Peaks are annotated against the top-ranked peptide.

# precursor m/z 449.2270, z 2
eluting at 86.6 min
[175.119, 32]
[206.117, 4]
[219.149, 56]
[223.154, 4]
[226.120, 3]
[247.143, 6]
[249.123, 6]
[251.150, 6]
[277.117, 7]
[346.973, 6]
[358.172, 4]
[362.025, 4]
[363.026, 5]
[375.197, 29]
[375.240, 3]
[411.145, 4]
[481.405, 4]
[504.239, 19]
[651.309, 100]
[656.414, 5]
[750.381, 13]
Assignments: {"651.309": "y(5)", "219.149": "a(2)", "175.119": "y(1)", "375.197": "y(3)", "504.239": "y(4)", "750.381": "y(6)", "277.117": "int. FE", "247.143": "b(2)", "249.123": "int. FE-CO", "358.172": "y(3)-NH3"}
Match: FVFEAER
Match probability: 99%
Mods: none | Elemental formula: C42H60N10O12 | Error: +0.3 ppm | Share of listed intensity explained: 85% | Taxon: Pseudomonas aeruginosa | Order not fixed by the main ion series: A5-E6

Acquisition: Taxon: Pseudomonas aeruginosa PAO1. Sample details: material: cells; medium: M9 minimal medium; time: 16 h (mid-log phase). Proteolytic enzyme: trypsin. Instrument | Q Exactive.